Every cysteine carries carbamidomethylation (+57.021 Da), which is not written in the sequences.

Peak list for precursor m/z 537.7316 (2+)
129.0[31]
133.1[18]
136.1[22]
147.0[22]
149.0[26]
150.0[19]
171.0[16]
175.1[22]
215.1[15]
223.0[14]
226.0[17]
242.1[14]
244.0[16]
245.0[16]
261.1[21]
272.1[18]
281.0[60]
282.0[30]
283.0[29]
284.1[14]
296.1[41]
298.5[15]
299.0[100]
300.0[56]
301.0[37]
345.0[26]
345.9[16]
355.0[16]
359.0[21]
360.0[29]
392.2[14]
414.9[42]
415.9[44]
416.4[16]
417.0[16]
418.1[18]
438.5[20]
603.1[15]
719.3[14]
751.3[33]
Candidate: CYDEFVNK, highly likely, 90%
Molecular formula: C47H67N11O16S
Theoretical neutral mass: 1073.4488 Da
Bond coverage: 4 of 7
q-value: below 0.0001
Protein's organism: Trichodesmium erythraeum
Measured neutral mass: 1073.449 Da
Assigned peaks: 129.0: y1-H2O, 133.1: a1, 136.1: Imm-Y, 147.0: y1, 244.0: y2-NH3, 261.1: y2, 296.1: a2, 360.0: y3, 751.3: y6

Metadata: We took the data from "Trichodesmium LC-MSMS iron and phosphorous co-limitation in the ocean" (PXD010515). Source organism: Trichodesmium erythraeum IMS101. Conditions of this sample: strain: IMS101. Digest: trypsin. The spectra were recorded on Orbitrap Fusion. Low-resolution MS/MS; allow 0.5 m/z on fragment masses.